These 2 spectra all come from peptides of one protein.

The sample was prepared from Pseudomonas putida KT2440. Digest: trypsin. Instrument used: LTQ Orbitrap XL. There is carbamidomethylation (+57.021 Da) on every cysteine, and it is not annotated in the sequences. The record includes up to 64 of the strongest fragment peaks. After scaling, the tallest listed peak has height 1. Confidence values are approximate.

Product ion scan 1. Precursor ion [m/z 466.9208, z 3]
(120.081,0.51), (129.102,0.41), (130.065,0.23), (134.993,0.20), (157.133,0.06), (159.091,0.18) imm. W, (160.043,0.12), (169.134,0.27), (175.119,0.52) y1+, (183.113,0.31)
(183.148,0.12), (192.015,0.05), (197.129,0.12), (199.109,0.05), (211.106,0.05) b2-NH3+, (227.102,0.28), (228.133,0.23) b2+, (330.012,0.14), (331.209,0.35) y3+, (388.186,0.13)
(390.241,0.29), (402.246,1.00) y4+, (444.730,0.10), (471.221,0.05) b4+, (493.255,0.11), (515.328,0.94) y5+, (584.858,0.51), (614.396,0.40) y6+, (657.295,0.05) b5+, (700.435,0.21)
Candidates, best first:
#1 LNDQWQVLAGVR, secure

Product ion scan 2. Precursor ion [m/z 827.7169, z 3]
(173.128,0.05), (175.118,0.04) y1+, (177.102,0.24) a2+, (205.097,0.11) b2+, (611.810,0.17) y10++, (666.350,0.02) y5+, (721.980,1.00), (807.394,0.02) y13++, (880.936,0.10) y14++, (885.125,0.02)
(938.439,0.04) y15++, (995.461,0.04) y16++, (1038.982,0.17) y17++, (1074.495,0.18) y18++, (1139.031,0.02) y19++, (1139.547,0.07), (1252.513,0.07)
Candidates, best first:
#1 GFEASNDFYLDGIRDDSQYIR, secure

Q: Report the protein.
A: Outer membrane ferric siderophore receptor (PP_0267, Q88R67).

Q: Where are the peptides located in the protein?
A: GFEASNDFYLDGIRDDSQYIR (109-129), LNDQWQVLAGVR (417-428).

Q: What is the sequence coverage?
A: Covered: 33 of 689 residues = 5%.